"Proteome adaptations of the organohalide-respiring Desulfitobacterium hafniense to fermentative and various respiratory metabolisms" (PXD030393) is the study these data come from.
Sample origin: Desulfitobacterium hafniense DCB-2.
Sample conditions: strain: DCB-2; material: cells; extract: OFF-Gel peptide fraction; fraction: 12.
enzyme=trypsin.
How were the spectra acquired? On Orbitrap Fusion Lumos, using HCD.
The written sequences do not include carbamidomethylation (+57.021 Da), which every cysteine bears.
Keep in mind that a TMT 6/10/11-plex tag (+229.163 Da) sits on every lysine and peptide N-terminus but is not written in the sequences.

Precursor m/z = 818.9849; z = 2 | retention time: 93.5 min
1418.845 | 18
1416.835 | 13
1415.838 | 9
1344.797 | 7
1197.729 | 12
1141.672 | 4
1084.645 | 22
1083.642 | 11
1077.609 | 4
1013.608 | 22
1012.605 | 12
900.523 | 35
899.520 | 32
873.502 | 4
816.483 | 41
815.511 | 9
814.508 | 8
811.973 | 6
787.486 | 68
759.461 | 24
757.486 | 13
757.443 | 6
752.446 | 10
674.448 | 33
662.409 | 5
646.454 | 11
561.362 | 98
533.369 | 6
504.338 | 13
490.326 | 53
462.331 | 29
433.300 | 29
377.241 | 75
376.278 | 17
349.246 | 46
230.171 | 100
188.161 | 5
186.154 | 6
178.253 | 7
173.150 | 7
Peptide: FIALM(ox)GPTGAGK
Est. probability: 0.99
Other candidates: none found
Formula: C69[13C]8H127N15[15N]2O19S
Calculated mass: 1635.9424 Da
Intensity explained: 74%
Cleavages seen: 10 of 11
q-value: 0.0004
Precursor neutral mass: 1635.955 Da
Stretches of unproven order: T8-G9
Interpreted peaks: 230.171 -> whole tag; 349.246 -> a1; 376.278 -> y1; 377.241 -> b1; 433.300 -> y2; 462.331 -> a2; 490.326 -> b2; 504.338 -> y3; 533.369 -> a3; 561.362 -> b3; 646.454 -> a4; 662.409 -> y5; 674.448 -> b4; 757.486 -> b5-CH4SO; 759.461 -> y6; 814.508 -> b6-CH4SO; 816.483 -> y7; 899.520 -> y8-CH4SO; 900.523 -> y8-CH4SO 13C; 1012.605 -> y9-CH4SO; 1083.642 -> y10-CH4SO